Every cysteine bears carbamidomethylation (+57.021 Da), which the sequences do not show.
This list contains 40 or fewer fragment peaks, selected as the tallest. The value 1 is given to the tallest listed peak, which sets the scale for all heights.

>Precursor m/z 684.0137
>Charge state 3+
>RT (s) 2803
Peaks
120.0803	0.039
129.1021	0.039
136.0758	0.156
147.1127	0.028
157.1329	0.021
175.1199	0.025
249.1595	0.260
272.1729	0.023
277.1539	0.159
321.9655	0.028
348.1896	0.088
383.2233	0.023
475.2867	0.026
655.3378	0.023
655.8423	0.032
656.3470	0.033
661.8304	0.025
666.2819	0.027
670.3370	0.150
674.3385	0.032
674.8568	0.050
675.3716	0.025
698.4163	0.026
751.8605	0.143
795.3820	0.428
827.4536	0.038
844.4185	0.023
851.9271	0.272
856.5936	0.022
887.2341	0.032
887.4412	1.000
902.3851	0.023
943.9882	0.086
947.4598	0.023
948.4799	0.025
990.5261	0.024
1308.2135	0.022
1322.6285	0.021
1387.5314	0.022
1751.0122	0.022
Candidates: {"YLAISYPLRYTNMMTGR": "fairly high"}
Modifications: none; Formula: C92H144N24O25S2; Monoisotopic mass: 2049.0176 Da; Precursor error: +0.8 ppm; Bonds covered: 7 of 16; Residues whose order the peaks leave open: P7-G16
Fragment assignments:
- 887.4412: y15^2
- 795.3820: y13^2
- 851.9271: y14^2
- 249.1595: a2
- 277.1539: b2
- 136.0758: Imm-Y
- 670.3370: y11^2
- 751.8605: y12^2
- 348.1896: b3
- 943.9882: y16^2
- 175.1199: y1
- 661.8304: y11-17^2
- 1322.6285: y11-17

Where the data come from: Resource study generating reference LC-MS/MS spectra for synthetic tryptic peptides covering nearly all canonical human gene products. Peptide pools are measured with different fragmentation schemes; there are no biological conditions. Conditions of this sample: run type: standard. Fragmentation mode: HCD. Sample: chemically synthesised peptides.